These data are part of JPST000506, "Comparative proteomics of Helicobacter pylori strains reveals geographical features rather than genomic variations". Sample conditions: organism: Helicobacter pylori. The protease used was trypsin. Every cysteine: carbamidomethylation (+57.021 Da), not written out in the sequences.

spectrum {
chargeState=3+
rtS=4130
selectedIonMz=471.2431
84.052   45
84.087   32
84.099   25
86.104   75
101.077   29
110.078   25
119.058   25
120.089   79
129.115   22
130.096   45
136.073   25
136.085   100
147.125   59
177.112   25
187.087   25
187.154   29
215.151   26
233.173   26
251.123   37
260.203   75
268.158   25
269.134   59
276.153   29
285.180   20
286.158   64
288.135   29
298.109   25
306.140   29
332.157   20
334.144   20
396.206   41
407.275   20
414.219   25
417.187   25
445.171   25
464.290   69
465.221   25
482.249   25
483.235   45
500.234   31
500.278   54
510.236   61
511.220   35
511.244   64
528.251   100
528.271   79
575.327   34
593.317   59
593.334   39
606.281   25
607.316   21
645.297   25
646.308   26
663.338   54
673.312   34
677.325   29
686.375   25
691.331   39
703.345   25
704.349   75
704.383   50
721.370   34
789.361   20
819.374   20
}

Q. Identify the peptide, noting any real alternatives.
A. ERQNYQEGFLK, probability 99%

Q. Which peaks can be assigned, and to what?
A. immonium R = 129.12, immonium Y = 136.07, y2+ = 260.20, b2-NH3+ = 269.13, b2+ = 286.16, EGF internal = 334.14, b3-H2O+ = 396.21, y3+ = 407.28, b3+ = 414.22, y4+ = 464.29, precursor-H2O+++ = 465.22, b4-H2O+ = 510.24, b4-NH3+ = 511.22, b4+ = 528.25, y5-H2O+ = 575.33, y5+ = 593.33, a5+ = 663.34, b5-H2O+ = 673.31, b5+ = 691.33, y6-NH3+ = 704.35, y6+ = 721.37, b6+ = 819.37

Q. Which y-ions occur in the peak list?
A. y2, y3, y4, y5 and y6.

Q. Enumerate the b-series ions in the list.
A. b2, b3, b4, b5 and b6.

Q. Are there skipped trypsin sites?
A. 1 (after R2).